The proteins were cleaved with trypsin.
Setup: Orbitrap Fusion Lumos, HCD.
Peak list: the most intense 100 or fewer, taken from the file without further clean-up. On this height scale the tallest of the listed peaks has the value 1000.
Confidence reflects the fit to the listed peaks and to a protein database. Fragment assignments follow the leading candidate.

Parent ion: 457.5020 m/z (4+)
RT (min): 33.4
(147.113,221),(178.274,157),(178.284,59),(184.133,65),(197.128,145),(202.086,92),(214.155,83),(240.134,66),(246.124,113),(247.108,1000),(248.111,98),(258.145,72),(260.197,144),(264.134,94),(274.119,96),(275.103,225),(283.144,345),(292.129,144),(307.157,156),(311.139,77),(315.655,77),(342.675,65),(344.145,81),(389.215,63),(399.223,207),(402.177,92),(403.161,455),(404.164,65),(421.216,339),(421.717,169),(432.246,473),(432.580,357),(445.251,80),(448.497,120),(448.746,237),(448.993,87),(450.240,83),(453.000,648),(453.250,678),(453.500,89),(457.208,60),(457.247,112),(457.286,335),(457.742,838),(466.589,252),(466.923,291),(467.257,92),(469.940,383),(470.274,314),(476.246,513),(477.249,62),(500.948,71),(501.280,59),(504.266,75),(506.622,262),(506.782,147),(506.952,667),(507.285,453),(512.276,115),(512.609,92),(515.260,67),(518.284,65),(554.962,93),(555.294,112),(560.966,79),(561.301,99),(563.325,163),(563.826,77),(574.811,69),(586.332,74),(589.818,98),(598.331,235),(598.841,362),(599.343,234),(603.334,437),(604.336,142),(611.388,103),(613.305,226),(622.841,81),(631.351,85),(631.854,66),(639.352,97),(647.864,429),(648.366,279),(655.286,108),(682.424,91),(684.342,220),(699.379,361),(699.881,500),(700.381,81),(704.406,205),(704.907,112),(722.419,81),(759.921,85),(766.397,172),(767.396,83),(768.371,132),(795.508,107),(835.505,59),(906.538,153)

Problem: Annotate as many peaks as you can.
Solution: y1 = 147.11, y3 = 389.22, y4 = 476.25, y5 = 613.31, y5^2+ = 307.16, y6 = 684.34, y6^2+ = 342.68, y10^2+ = 598.33, y11^2+ = 647.86, y11^3+ = 432.25, y12^2+ = 704.41, y12^3+ = 469.94, b2 = 292.13, b13^3+ = 518.28, b14^3+ = 560.97, y2-NH3 = 258.15, y10-NH3^2+ = 589.82, y11-NH3^2+ = 639.35, y13-NH3^2+ = 759.92, b2-H2O = 274.12, b2-NH3 = 275.10, b3-H2O = 402.18, b3-NH3 = 403.16, b4-H2O = 515.26, b7-H2O^2+ = 450.24, b8-H2O^2+ = 506.78, b9-H2O^2+ = 563.33, b10-H2O^2+ = 598.84, a2 = 264.13, prec-H2O^4+ = 453.00, prec-NH3^4+ = 453.25, b3-NH3 M+1 = 404.16, y11^3+ M+1 = 432.58, prec-NH3^4+ M+1 = 453.50, y12^3+ M+1 = 470.27, y4 M+1 = 477.25, b14^3+ M+1 = 561.30, b9-H2O^2+ M+1 = 563.83, b10-H2O^2+ M+1 = 599.34, y11^2+ M+1 = 648.37, y12^2+ M+1 = 704.91

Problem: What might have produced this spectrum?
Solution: QYQIVERIIAHSNQK
ID confidence: firm, 99%
Next best: none found

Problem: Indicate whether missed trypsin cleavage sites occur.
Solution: The missed-cleavage count is 1, with no cut after R7.

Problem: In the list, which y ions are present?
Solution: y1, y3, y4, y5, y6, y10, y11 and y12.